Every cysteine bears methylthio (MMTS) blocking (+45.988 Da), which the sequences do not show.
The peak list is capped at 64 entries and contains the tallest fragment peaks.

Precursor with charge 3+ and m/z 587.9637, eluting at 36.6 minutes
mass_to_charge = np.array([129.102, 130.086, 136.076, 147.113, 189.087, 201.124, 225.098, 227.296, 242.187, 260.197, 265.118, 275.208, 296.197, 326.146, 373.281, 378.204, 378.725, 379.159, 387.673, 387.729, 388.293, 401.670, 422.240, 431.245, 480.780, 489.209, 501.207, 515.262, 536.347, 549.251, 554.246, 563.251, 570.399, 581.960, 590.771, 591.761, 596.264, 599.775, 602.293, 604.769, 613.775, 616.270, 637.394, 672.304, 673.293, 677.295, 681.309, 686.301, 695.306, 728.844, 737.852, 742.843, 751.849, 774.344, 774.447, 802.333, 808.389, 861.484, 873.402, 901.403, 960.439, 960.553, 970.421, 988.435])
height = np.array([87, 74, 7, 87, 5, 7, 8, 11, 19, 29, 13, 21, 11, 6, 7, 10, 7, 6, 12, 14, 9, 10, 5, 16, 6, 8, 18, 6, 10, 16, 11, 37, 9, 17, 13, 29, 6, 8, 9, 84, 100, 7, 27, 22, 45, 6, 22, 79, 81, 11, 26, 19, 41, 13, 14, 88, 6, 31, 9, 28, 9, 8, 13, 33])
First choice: SERENGEVSHTYIIK
P(correct): 0.99
Molecular formula: C75H120N22O27
Theoretical neutral mass: 1760.8693 Da
Error: -0.0 ppm
Intensity explained: 82%
Cleavages seen: 10 of 14
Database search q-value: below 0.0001
Precursor neutral mass: 1760.869 Da
Order not shown by the fragments: S1-N5
Peak labels: 613.775 is b(11)(2+), 802.333 is b(7), 129.102 is y(1)-H2O, 147.113 is y(1), 604.769 is b(11)-H2O(2+), 695.306 is b(12)(2+), 686.301 is b(12)-H2O(2+), 130.086 is y(1)-NH3, 673.293 is b(6), 751.849 is b(13)(2+), 563.251 is b(10)(2+), 988.435 is b(9), 861.484 is y(7), 260.197 is y(2), 901.403 is b(8), 637.394 is y(5), 742.843 is b(13)-H2O(2+), 242.187 is y(2)-H2O, 581.960 is parent-H2O(3+), 431.245 is y(7)(2+), 774.447 is y(6), 387.729 is y(6)(2+), 774.344 is a(7), 970.421 is b(9)-H2O, 265.118 is internal-TY, 554.246 is b(10)-H2O(2+), 401.670 is b(7)(2+), 378.204 is internal-TYI, 536.347 is y(4), 873.402 is a(8), 960.439 is a(9), 225.098 is internal-SH, 489.209 is internal-SHTY, 960.553 is y(8), 616.270 is b(5), 373.281 is y(3), 136.076 is imm(Y), 378.725 is y(6)-H2O(2+), 808.389 is b(14)(2+), 515.262 is internal-HTYI, 326.146 is internal-SHT, 480.780 is y(8)(2+), 189.087 is a(2), 422.240 is y(7)-H2O(2+)

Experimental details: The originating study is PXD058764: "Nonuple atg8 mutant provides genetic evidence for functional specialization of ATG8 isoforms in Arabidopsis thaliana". The biological source of the sample is Arabidopsis thaliana. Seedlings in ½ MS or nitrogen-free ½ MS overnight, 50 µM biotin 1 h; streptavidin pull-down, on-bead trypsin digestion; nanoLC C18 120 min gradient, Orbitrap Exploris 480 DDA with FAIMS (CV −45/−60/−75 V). Experimental condition: strain: Col-0; material: seedlings, 7-day-old; extract: streptavidin pull-down of biotinylated proteins, on-bead trypsin digest. The proteins underwent trypsin digestion. Note that the data were acquired on Orbitrap Exploris 480 with HCD fragmentation.